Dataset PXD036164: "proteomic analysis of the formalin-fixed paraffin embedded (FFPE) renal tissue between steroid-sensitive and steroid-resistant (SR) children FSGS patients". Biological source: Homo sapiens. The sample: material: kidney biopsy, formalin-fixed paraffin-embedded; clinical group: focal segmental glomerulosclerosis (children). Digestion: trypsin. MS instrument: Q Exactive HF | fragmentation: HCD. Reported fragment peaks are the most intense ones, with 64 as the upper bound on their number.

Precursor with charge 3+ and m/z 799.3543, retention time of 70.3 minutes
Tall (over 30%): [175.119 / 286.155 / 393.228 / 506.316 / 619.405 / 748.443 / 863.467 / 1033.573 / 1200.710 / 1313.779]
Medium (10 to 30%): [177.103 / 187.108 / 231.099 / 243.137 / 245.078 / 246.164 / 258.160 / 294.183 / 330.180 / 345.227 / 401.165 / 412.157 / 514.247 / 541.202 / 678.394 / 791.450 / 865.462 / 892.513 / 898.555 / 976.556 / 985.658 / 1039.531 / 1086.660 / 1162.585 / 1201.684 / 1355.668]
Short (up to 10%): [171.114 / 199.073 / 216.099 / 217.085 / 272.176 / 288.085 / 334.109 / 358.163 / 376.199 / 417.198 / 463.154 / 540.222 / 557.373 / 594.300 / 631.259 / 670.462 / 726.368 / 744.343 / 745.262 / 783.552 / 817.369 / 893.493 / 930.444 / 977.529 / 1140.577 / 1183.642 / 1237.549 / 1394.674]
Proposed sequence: FC[Trioxidation]LEGM[Oxidation]EESGSEGLDELIFAR
Chance of being right: 85%
Elemental formula: C100H154N24O40S2 | Calculated monoisotopic mass: 2395.0196 Da | Error: +9.0 ppm | Share of listed intensity explained: 41% | Cleavages seen: 11 of 20 | Protein's organism: Homo sapiens | Residues the ladder does not order: F1-L3, G5-M6, E7-E12, F19-A20
Fragment annotation:
  863.467 y7
  506.316 y4
  393.228 y3
  1033.573 y9
  619.405 y5
  748.443 y6
  175.119 y1
  976.556 y8
  541.202 b4
  412.157 b3
  358.163 int. LDE
  463.154 int. EGM[Oxidation]E
  334.109 int. EGM[Oxidation]
  745.262 b6
  376.199 y3-NH3